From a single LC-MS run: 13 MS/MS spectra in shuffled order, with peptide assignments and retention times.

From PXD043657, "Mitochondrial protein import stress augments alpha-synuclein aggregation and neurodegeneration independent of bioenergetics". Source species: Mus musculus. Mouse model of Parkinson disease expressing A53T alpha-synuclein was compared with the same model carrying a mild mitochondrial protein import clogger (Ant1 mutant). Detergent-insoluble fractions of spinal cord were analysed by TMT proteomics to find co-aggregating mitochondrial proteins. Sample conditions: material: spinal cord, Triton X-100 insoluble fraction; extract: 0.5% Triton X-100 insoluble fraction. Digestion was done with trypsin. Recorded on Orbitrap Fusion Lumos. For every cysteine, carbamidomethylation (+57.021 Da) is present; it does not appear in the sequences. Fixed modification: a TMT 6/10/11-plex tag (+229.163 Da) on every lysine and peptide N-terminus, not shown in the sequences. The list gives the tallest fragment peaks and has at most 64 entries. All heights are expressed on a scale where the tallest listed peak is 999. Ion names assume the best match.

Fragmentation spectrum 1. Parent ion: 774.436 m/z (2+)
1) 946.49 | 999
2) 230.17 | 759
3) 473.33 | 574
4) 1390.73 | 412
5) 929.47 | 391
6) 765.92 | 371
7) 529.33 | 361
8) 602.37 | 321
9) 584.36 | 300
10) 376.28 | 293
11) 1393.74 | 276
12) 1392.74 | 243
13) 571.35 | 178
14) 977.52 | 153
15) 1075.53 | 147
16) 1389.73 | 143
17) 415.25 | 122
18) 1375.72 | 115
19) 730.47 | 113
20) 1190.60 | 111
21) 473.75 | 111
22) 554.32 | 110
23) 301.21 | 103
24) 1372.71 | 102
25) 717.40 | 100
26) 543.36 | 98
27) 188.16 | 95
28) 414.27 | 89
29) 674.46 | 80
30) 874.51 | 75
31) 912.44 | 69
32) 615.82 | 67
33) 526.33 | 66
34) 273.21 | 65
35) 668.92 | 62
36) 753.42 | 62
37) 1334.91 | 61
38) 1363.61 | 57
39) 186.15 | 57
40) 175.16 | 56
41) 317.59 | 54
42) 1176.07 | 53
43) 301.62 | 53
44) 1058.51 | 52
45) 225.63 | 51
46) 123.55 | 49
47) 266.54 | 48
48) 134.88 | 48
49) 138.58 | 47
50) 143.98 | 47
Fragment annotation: {"376.28": "y1", "473.33": "y2", "602.37": "y3", "717.40": "y4", "977.52": "y6", "301.21": "b1", "415.25": "b2", "571.35": "b3", "946.49": "b6", "473.75": "b6++", "1075.53": "b7", "584.36": "y3-H2O", "615.82": "y8-NH3++", "554.32": "b3-NH3", "929.47": "b6-NH3", "1058.51": "b7-NH3", "273.21": "a1", "543.36": "a3", "765.92": "prec-NH3++", "230.17": "intact tag"}
Sequence: ANRPYDEPK
Confidence: almost certain, 99%
Elution time: 33.8 minutes

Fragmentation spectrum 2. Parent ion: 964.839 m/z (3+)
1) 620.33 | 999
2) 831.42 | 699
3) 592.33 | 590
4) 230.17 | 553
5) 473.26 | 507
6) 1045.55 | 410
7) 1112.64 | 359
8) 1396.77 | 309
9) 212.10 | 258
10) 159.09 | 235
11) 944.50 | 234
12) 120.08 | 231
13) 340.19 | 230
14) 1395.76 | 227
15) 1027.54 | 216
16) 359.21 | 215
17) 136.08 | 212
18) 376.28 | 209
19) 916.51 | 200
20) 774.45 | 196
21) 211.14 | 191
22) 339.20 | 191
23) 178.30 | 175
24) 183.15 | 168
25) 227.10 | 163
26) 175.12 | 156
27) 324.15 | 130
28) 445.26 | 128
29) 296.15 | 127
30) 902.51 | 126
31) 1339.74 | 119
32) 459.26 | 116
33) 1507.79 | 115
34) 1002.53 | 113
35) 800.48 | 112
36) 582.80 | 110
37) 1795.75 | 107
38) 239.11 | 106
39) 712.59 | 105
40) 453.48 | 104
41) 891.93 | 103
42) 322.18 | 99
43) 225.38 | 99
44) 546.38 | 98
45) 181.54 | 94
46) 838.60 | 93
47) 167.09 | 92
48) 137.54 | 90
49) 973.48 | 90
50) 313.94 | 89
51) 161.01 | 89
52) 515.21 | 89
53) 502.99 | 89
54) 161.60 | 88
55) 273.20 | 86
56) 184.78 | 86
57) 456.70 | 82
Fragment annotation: {"175.12": "y1", "339.20": "y5++", "774.45": "y6", "902.51": "y7", "1112.64": "y9", "1395.76": "y12", "359.21": "b1", "473.26": "b2", "620.33": "b3", "831.42": "b5", "944.50": "b6", "1045.55": "b7", "1507.79": "y13-NH3", "1027.54": "b7-H2O", "582.80": "b8-H2O++", "445.26": "a2", "592.33": "a3", "916.51": "a6", "183.15": "internal-PL-CO", "211.14": "internal-PL", "212.10": "internal-PN", "227.10": "internal-PE", "239.11": "internal-TH", "296.15": "internal-HW-CO", "322.18": "internal-EPL-H2O", "324.15": "internal-HW", "340.19": "internal-EPL", "120.08": "imm(F)", "159.09": "imm(W)", "230.17": "intact tag", "1396.77": "y12 iso1"}
Sequence: ENFPNLTHWEGPEPLQPLEFLR
Confidence: almost certain, 99%
Elution time: 127.2 minutes

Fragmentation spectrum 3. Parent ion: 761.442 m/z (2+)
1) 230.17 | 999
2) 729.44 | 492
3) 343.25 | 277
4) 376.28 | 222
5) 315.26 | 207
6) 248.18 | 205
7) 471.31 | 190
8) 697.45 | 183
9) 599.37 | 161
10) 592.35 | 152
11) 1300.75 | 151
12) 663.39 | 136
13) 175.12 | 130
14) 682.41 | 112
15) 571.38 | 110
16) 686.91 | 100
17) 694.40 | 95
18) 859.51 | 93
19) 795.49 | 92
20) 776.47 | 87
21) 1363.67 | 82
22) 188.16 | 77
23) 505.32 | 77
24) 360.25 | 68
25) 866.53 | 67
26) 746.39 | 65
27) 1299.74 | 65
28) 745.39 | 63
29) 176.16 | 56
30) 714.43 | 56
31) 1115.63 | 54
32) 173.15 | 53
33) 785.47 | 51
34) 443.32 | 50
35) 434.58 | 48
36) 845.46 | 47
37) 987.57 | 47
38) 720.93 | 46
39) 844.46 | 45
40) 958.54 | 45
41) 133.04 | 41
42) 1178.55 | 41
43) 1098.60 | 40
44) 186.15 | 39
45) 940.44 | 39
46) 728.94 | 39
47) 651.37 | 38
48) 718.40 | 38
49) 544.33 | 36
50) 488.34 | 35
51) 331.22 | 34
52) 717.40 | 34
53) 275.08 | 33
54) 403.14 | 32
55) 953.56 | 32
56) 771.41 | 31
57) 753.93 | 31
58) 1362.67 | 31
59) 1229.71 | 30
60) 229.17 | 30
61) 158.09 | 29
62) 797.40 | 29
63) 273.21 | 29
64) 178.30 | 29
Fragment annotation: {"376.28": "y1", "505.32": "y2", "592.35": "y3", "663.39": "y4", "776.47": "y5", "343.25": "b1", "471.31": "b2", "599.37": "b3", "859.51": "y6-CH4SO", "987.57": "y7-CH4SO", "1115.63": "y8-CH4SO", "682.41": "b4-CH4SO", "795.49": "b5-CH4SO", "866.53": "b6-CH4SO", "953.56": "b7-CH4SO", "315.26": "a1", "443.32": "a2", "571.38": "a3", "729.44": "prec-CH4SO++", "230.17": "intact tag"}
Sequence: LQQM[Oxidation]LASEK
Confidence: almost certain, 99%
Elution time: 73.5 minutes

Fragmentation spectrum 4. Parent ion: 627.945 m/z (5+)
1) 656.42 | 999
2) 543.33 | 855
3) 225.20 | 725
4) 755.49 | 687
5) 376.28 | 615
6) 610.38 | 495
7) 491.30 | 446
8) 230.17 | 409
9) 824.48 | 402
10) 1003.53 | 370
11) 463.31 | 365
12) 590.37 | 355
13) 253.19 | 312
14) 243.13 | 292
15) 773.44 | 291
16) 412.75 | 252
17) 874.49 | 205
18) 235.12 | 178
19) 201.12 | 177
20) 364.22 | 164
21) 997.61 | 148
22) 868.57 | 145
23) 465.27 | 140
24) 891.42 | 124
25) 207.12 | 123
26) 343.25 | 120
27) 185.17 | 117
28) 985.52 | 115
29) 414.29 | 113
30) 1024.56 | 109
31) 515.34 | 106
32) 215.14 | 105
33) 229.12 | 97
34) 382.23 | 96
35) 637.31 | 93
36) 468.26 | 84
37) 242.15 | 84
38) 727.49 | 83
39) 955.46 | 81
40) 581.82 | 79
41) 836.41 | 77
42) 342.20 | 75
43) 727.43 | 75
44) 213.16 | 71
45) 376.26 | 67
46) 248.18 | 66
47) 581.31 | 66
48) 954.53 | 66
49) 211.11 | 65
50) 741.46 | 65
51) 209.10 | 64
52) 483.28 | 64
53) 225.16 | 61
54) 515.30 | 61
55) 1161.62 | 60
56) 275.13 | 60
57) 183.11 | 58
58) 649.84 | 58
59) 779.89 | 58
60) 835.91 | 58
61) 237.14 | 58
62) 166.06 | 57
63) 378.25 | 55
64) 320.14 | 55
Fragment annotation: {"376.28": "y1", "491.30": "y2", "590.37": "y3", "727.43": "y4", "364.22": "y4++", "824.48": "y5", "412.75": "y5++", "1024.56": "y7", "1161.62": "y8", "581.31": "y8++", "649.84": "y9++", "835.91": "y12++", "343.25": "b1", "414.29": "b2", "543.33": "b3", "656.42": "b4", "755.49": "b5", "868.57": "b6", "997.61": "b7", "468.26": "y6-H2O++", "891.42": "y13-NH3++", "955.46": "y14-NH3++", "515.34": "a3", "727.49": "a5", "185.17": "internal-LV-CO", "201.12": "internal-EV-CO", "207.12": "internal-PH-CO", "209.10": "internal-HA", "211.11": "internal-EV-H2O", "213.16": "internal-LV", "215.14": "internal-EL-CO", "229.12": "internal-EV", "235.12": "internal-PH", "237.14": "internal-HV", "242.15": "internal-LQ", "243.13": "internal-EL", "275.13": "internal-HH", "342.20": "internal-ELV", "230.17": "intact tag", "581.82": "y8++ iso1", "836.41": "y12++ iso1"}
Sequence: LAELVIEVLQQNEEHHAEPHVDK
Confidence: almost certain, 99%
Elution time: 127.8 minutes

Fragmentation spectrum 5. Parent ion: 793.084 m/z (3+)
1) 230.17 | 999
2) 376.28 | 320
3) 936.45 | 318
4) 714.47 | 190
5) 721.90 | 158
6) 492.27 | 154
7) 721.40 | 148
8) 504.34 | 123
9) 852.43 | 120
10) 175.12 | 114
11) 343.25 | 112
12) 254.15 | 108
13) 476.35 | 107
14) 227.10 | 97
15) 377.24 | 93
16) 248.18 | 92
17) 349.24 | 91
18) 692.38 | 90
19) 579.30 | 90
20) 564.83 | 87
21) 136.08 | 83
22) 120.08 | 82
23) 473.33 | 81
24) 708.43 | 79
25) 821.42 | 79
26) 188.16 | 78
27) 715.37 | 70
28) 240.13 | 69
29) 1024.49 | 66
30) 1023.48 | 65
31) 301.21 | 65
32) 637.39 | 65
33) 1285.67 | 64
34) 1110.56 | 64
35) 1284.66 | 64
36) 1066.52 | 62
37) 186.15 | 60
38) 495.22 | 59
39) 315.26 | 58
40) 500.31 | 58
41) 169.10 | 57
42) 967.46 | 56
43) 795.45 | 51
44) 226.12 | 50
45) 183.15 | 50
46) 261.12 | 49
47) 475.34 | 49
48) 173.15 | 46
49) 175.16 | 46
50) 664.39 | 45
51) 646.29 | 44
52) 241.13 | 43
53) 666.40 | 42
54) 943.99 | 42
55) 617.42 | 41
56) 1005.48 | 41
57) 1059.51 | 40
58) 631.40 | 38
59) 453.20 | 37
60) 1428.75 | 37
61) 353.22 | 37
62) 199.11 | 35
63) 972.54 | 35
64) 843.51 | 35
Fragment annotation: {"376.28": "y1", "504.34": "y2", "617.42": "y3", "714.47": "y4", "843.51": "y5", "500.31": "y6++", "564.83": "y7++", "721.40": "y10++", "377.24": "b1", "492.27": "b2", "579.30": "b3", "692.38": "b4", "821.42": "b5", "936.45": "b6", "1023.48": "b7", "1005.48": "b7-H2O", "349.24": "a1", "664.39": "a4", "120.08": "imm(F)", "230.17": "intact tag", "721.90": "y10++ iso1", "1024.49": "b7 iso1"}
Sequence: FDSLEDSPEEREPLQK
Confidence: almost certain, 99%
Elution time: 86.7 minutes

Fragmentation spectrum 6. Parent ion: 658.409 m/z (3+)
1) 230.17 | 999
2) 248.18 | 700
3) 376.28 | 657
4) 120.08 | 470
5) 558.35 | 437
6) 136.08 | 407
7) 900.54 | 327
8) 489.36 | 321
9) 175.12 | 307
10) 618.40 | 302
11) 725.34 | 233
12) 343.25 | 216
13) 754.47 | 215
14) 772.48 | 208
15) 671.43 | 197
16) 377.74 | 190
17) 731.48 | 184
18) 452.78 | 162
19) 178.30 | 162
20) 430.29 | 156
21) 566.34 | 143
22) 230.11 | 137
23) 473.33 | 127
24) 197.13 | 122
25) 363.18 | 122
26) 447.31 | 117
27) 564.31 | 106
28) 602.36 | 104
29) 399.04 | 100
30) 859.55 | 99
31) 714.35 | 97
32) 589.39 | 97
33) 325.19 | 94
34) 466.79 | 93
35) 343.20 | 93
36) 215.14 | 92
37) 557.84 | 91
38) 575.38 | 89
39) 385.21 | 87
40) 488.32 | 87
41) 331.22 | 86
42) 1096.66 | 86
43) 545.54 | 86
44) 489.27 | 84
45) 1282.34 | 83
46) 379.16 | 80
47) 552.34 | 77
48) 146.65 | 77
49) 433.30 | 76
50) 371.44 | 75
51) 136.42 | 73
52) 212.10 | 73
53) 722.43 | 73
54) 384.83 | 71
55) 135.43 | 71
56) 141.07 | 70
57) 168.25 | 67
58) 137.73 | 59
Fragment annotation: {"376.28": "y1", "489.36": "y2", "618.40": "y3", "731.48": "y4", "859.55": "y5", "343.25": "b1", "430.29": "b2", "558.35": "b3", "671.43": "b4", "772.48": "b5", "900.54": "b6", "754.47": "b5-H2O", "1096.66": "b8-H2O", "325.19": "internal-QLT-H2O", "343.20": "internal-QLT", "230.17": "intact tag"}
Sequence: ISQLTQLTQLELK
Confidence: almost certain, 99%
Elution time: 114.5 minutes

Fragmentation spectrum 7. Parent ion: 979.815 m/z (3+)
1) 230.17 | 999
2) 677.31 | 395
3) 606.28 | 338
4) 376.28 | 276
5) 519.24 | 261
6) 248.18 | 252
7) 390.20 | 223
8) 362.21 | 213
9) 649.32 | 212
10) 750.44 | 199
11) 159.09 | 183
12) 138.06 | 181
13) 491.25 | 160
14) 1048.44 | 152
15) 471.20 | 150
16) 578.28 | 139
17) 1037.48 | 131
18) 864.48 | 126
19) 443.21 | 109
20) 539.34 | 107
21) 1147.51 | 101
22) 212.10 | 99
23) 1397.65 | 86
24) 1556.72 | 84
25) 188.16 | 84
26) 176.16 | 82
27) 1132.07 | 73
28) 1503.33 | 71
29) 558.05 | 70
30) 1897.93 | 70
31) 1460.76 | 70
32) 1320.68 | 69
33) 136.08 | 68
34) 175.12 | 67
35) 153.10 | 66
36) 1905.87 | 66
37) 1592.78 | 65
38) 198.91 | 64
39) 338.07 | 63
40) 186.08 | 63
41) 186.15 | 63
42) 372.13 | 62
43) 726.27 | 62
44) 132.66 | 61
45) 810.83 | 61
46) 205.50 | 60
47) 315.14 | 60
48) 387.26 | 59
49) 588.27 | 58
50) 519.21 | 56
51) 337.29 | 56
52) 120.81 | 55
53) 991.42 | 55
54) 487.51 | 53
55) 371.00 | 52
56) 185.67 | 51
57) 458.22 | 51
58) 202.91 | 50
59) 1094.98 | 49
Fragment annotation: {"376.28": "y1", "539.34": "y2", "750.44": "y4", "864.48": "y5", "1320.68": "y9", "390.20": "b1", "519.24": "b2", "606.28": "b3", "677.31": "b4", "991.42": "b7", "1048.44": "b8", "1147.51": "b9", "1037.48": "b16++", "588.27": "b3-H2O", "362.21": "a1", "491.25": "a2", "578.28": "a3", "649.32": "a4", "212.10": "internal-NP", "315.14": "internal-WQ", "372.13": "internal-PGCG", "471.20": "internal-PGCGV", "136.08": "imm(Y)", "159.09": "imm(W)", "230.17": "intact tag"}
Sequence: CESAPGCGVWQRPMIDNPNYK
Confidence: almost certain, 99%
Elution time: 87.9 minutes

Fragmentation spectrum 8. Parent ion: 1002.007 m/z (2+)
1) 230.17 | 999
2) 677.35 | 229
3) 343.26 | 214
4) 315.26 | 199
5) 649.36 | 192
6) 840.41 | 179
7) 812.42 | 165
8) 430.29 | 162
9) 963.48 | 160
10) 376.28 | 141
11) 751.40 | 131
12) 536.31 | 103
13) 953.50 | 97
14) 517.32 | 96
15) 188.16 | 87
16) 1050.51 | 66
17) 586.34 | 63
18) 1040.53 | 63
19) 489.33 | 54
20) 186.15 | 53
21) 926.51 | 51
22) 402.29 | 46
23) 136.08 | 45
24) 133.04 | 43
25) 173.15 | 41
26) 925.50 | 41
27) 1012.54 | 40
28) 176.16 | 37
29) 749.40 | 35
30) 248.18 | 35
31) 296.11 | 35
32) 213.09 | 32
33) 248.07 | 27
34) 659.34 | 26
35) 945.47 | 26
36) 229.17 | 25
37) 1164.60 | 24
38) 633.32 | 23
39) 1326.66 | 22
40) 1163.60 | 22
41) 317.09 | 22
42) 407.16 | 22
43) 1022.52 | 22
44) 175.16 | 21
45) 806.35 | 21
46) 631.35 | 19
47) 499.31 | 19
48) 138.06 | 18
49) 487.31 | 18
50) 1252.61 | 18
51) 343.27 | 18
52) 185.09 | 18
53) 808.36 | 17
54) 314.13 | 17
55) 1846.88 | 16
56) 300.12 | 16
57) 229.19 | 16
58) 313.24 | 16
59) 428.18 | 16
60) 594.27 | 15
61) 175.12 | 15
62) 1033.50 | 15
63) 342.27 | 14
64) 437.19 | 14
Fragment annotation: {"376.28": "y1", "536.31": "y2", "751.40": "y4", "963.48": "y6", "1050.51": "y7", "1163.60": "y8", "1326.66": "y9", "343.26": "b1", "430.29": "b2", "517.32": "b3", "677.35": "b4", "840.41": "b5", "953.50": "b6", "1040.53": "b7", "1252.61": "b9", "633.32": "y3-NH3", "945.47": "y6-H2O", "499.31": "b3-H2O", "659.34": "b4-H2O", "1022.52": "b7-H2O", "315.26": "a1", "402.29": "a2", "489.33": "a3", "649.36": "a4", "812.42": "a5", "925.50": "a6", "1012.54": "a7", "185.09": "internal-SP", "213.09": "internal-PD", "248.07": "internal-SC", "300.12": "internal-SPD", "314.13": "internal-PDT", "428.18": "internal-PDTN", "437.19": "internal-CYL", "133.04": "imm(C(cam))", "136.08": "imm(Y)", "230.17": "intact tag", "1164.60": "y8 iso1"}
Sequence: LSSCYLSPDTNCK
Confidence: almost certain, 99%
Elution time: 83.4 minutes

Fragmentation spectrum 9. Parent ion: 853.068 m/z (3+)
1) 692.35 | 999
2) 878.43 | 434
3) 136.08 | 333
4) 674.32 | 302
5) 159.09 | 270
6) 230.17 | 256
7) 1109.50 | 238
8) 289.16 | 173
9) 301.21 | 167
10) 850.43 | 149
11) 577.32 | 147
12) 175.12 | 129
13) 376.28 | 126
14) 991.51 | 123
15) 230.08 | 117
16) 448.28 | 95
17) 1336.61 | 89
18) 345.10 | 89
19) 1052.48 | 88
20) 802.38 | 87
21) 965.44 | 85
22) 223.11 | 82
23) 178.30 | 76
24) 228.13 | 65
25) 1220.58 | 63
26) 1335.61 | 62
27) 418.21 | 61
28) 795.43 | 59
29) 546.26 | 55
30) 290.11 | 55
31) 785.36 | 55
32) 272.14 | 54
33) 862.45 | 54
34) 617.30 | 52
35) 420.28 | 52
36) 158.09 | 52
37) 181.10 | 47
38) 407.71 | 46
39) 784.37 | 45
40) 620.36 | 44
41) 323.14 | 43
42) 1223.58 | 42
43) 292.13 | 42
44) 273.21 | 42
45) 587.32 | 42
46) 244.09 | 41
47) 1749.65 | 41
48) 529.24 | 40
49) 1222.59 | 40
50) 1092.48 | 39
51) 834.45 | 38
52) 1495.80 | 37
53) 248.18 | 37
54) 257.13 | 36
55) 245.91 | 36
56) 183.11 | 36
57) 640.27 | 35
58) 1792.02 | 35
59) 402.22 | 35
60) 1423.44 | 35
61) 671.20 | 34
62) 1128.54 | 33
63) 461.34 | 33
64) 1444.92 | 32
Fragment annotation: {"175.12": "y1", "289.16": "y2", "418.21": "y3", "546.26": "y4", "617.30": "y5", "674.32": "y6", "802.38": "y7", "965.44": "y8", "1052.48": "y9", "1109.50": "y10", "1222.59": "y11", "301.21": "b1", "448.28": "b2", "577.32": "b3", "692.35": "b4", "878.43": "b5", "991.51": "b6", "1220.58": "b8", "1335.61": "b9", "158.09": "y1-NH3", "272.14": "y2-NH3", "529.24": "y4-NH3", "784.37": "y7-H2O", "785.36": "y7-NH3", "273.21": "a1", "420.28": "a2", "850.43": "a5", "228.13": "internal-LN", "230.08": "internal-ND", "244.09": "internal-EN", "257.13": "internal-QGA", "292.13": "internal-YQ", "345.10": "internal-NDD", "136.08": "imm(Y)", "159.09": "imm(W)", "230.17": "intact tag", "1223.58": "y11 iso1", "1336.61": "b9 iso1"}
Sequence: AFEDWLNDDLGSYQGAQENR
Confidence: almost certain, 99%
Elution time: 109.0 minutes

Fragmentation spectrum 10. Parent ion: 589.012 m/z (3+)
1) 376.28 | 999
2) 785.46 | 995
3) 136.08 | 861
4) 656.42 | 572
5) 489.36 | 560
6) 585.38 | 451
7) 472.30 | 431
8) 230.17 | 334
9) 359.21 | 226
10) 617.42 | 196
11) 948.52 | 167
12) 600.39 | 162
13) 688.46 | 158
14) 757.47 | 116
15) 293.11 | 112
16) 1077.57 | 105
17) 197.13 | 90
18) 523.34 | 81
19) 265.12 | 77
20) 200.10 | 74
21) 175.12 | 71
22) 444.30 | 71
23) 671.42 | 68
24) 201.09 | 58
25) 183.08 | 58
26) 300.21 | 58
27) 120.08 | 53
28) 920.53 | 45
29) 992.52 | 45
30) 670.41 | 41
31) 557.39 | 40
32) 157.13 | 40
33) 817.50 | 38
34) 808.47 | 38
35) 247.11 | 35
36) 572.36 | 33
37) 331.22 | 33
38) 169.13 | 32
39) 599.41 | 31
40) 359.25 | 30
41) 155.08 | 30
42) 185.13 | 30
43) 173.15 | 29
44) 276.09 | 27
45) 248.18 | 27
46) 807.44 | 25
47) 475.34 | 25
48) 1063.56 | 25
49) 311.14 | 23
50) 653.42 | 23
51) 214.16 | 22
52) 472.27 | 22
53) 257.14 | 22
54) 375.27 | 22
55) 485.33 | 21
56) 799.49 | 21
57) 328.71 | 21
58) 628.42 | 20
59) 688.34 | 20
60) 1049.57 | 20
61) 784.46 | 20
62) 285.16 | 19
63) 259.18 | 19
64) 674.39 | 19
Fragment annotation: {"376.28": "y1", "489.36": "y2", "617.42": "y3", "688.46": "y4", "817.50": "y5", "359.21": "b1", "472.30": "b2", "585.38": "b3", "656.42": "b4", "785.46": "b5", "948.52": "b6", "1077.57": "b7", "359.25": "y1-NH3", "599.41": "y3-H2O", "600.39": "y3-NH3", "799.49": "y5-H2O", "331.22": "a1", "444.30": "a2", "557.39": "a3", "628.42": "a4", "757.47": "a5", "920.53": "a6", "1049.57": "a7", "157.13": "internal-IA-CO", "183.08": "internal-AE-H2O", "185.13": "internal-IA", "200.10": "internal-AQ", "201.09": "internal-AE", "265.12": "internal-EY-CO", "293.11": "internal-EY", "136.08": "imm(Y)", "230.17": "intact tag"}
Sequence: EIIAEYEAQIK
Confidence: almost certain, 99%
Elution time: 100.1 minutes

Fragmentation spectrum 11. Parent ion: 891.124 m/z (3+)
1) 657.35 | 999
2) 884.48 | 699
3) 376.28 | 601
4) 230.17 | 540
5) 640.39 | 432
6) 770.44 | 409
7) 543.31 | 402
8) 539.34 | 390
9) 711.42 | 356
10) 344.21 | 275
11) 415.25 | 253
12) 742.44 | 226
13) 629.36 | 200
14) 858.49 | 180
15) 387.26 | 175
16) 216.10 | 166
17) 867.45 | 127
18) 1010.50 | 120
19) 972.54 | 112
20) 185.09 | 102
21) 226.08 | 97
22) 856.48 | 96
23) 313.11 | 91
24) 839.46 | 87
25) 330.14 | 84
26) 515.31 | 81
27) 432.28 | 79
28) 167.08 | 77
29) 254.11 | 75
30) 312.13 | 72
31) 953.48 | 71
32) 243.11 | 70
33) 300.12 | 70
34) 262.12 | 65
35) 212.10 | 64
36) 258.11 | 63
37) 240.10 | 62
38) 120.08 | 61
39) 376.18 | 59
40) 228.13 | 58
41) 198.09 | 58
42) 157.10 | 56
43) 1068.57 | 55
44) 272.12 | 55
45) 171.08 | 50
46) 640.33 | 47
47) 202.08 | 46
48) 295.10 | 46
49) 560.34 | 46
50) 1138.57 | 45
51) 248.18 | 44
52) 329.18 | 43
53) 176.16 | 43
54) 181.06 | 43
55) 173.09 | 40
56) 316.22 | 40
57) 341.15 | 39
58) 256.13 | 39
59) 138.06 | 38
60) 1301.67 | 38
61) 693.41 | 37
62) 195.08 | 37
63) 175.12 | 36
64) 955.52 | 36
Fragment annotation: {"376.28": "y1", "539.34": "y2", "640.39": "y3", "711.42": "y4", "858.49": "y5", "972.54": "y6", "1301.67": "y9", "344.21": "b1", "415.25": "b2", "543.31": "b3", "657.35": "b4", "770.44": "b5", "884.48": "b6", "1068.57": "b8", "693.41": "y4-H2O", "955.52": "y6-NH3", "640.33": "b4-NH3", "867.45": "b6-NH3", "1138.57": "b9-NH3", "316.22": "a1", "387.26": "a2", "515.31": "a3", "629.36": "a4", "742.44": "a5", "856.48": "a6", "157.10": "internal-PS-CO", "167.08": "internal-PS-H2O", "173.09": "internal-AT", "185.09": "internal-PS", "198.09": "internal-SQ-H2O", "202.08": "internal-NS", "212.10": "internal-NP", "216.10": "internal-SQ", "228.13": "internal-NI", "243.11": "internal-QN", "254.11": "internal-PSS-H2O", "262.12": "internal-NF", "272.12": "internal-PSS", "312.13": "internal-SQN-H2O", "330.14": "internal-SQN", "120.08": "imm(F)", "230.17": "intact tag"}
Sequence: NAQNINPSSSQNSQNFATYK
Confidence: almost certain, 99%
Elution time: 76.3 minutes

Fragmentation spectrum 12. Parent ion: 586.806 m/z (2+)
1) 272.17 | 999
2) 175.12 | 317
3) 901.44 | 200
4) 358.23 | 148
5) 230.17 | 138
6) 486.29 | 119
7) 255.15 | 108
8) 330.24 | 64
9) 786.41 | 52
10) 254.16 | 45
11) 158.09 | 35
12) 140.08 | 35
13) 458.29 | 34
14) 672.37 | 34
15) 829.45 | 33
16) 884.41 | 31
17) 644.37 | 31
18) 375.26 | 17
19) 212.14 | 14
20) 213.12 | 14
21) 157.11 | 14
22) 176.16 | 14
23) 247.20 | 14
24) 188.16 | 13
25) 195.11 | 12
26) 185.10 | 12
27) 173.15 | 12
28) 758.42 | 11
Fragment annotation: {"175.12": "y1", "272.17": "y2", "358.23": "b1", "486.29": "b2", "672.37": "b3", "786.41": "b4", "901.44": "b5", "157.11": "y1-H2O", "158.09": "y1-NH3", "254.16": "y2-H2O", "255.15": "y2-NH3", "884.41": "b5-NH3", "330.24": "a1", "458.29": "a2", "644.37": "a3", "758.42": "a4", "230.17": "intact tag"}
Sequence: QQWNDPR
Confidence: almost certain, 99%
Elution time: 32.3 minutes

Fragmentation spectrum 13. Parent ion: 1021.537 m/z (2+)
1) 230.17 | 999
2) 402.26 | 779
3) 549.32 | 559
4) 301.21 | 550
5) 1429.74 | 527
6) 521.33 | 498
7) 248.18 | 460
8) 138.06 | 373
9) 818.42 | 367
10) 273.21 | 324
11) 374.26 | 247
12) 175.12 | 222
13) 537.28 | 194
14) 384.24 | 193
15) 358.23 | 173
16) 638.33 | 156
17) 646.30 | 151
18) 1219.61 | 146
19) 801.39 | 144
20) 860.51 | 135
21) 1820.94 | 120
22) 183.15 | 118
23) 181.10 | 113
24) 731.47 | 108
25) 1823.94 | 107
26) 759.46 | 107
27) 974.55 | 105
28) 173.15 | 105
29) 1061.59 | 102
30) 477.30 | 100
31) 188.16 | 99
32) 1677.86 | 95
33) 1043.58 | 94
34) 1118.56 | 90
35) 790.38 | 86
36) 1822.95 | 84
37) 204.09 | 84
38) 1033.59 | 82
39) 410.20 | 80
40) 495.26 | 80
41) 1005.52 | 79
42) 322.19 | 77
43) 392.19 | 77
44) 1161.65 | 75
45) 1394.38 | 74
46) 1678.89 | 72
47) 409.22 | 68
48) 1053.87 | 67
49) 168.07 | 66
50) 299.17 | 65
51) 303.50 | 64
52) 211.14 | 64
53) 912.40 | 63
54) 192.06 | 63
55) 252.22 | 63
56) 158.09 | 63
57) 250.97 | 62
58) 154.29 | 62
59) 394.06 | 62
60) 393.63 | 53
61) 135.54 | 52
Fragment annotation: {"175.12": "y1", "322.19": "y2", "409.22": "y3", "537.28": "y4", "638.33": "y5", "301.21": "b1", "402.26": "b2", "549.32": "b3", "759.46": "b5", "860.51": "b6", "974.55": "b7", "1061.59": "b8", "158.09": "y1-NH3", "392.19": "y3-NH3", "818.42": "y7-CH4SO", "1118.56": "y10-CH4SO", "1219.61": "y11-CH4SO", "1429.74": "y13-CH4SO", "1677.86": "y15-CH4SO", "384.24": "b2-H2O", "1043.58": "b8-H2O", "273.21": "a1", "374.26": "a2", "521.33": "a3", "731.47": "a5", "1033.59": "a8", "183.15": "internal-PL-CO", "211.14": "internal-PL", "230.17": "intact tag"}
Sequence: ATFPLTNSVPM[Oxidation]TQSFR
Confidence: almost certain, 99%
Elution time: 87.2 minutes